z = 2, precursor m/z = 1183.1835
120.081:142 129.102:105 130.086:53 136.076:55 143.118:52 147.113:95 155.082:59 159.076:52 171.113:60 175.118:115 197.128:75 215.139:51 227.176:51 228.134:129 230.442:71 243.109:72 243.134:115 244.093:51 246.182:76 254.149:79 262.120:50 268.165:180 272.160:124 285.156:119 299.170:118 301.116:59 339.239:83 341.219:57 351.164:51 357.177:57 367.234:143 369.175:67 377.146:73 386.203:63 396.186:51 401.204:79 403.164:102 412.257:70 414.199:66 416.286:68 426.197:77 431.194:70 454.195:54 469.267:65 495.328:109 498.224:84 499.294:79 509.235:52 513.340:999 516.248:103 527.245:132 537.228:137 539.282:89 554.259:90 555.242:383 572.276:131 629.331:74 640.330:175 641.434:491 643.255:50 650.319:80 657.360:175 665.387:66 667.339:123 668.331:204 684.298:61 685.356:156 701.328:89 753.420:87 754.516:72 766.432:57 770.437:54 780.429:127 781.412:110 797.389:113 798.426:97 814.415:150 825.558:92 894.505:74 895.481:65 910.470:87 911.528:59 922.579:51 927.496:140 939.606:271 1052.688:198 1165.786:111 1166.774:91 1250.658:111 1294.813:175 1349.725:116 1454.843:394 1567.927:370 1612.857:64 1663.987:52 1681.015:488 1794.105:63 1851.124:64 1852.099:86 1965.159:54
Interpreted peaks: 147.113: y1; 246.182: y2; 416.286: y4; 513.340: y5; 641.434: y6; 754.516: y7; 825.558: y8; 939.606: y9; 1052.688: y10; 1165.786: y11; 1294.813: y12; 1454.843: y13; 1567.927: y14; 1681.015: y15; 1794.105: y16; 1851.124: y17; 1965.159: y18; 159.076: b2; 272.160: b3; 401.204: b4; 572.276: b6; 685.356: b7; 798.426: b8; 911.528: b9; 129.102: y1-H2O; 130.086: y1-NH3; 922.579: y9-NH3; 1663.987: y15-NH3; 254.149: b3-H2O; 498.224: b5-NH3; 554.259: b6-H2O; 555.242: b6-NH3; 667.339: b7-H2O; 668.331: b7-NH3; 780.429: b8-H2O; 781.412: b8-NH3; 894.505: b9-NH3; 657.360: a7; 770.437: a8; 143.118: int. GL-CO; 155.082: int. PG; 171.113: int. GL; 215.139: int. LE-CO; 227.176: int. IL; 228.134: int. LN; 243.134: int. LE; 244.093: int. EN; 268.165: int. PGL; 285.156: int. NGI; 299.170: int. LNA; 301.116: int. ENG; 339.239: int. IKP; 341.219: int. LLN; 357.177: int. LEN; 367.234: int. PGLV; 403.164: int. LC(+57.02)E; 412.257: int. LLNA; 414.199: int. GLEN; 516.248: int. LLC(+57.02)E
Top candidate: TGLENGILLC(+57.02)ELLNAIKPGLVK (prob. 99%)
Mods: carbamidomethylation on C10; Theoretical neutral mass: 2364.3451 Da; Mass error: +3.1 ppm; Intensity explained: 70%; Backbone bonds with an ion: 19 of 21; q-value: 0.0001

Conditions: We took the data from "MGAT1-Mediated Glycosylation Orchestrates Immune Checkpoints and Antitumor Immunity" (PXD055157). Sample: Homo sapiens. The study examines how the glycosyltransferase MGAT1 controls CD73 glycosylation, dimerization and membrane translocation, driving immune evasion in triple-negative breast cancer. For the proteomics, Flag-tagged MGAT1 and its binding partners were immunopurified from MDA-MB-468 cells, with wild-type cells as the control, and identified by LC-MS/MS. The sample: strain: MDA-MB-468; material: cell lysate; extract: anti-Flag immunopurification, on-bead digest. Enzyme used for proteolysis: trypsin. The instrument was Q Exactive Plus, and the fragmentation method was HCD.